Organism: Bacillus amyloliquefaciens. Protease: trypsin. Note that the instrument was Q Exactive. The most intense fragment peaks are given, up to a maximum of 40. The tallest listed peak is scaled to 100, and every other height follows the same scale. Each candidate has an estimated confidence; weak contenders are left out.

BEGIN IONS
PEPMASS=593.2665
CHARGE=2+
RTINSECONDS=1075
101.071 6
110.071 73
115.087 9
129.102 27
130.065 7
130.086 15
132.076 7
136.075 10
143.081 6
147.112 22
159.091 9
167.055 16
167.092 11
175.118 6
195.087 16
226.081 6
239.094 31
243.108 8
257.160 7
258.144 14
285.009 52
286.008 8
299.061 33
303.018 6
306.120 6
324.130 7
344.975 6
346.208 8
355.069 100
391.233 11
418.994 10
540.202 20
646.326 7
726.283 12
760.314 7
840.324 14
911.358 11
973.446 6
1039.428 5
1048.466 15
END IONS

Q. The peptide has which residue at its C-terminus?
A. Lysine, symbol K.

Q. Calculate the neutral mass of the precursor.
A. 1184.518 Da, found by subtracting 1.00728 from the m/z and multiplying the difference by 2.

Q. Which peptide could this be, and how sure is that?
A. HGETDWNAQK - confident, 99%

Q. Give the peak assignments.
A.
ion	m/z
Q immonium	101.071
H immonium	110.071
y1-H2O	129.102
y1-NH3	130.086
y1	147.112
W immonium	159.091
a2	167.092
b2	195.087
y2-H2O	257.160
y2-NH3	258.144
b3-H2O	306.120
b3	324.130
y3	346.208
b5	540.202
y5	646.326
b6	726.283
b7	840.324
b8	911.358
b9	1039.428
y9	1048.466

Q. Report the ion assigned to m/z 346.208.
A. The ion at m/z 346.208 is y3, corresponding to the last 3 residues (AQK), charge 1+.

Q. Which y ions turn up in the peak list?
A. y1, y3, y5 and y9.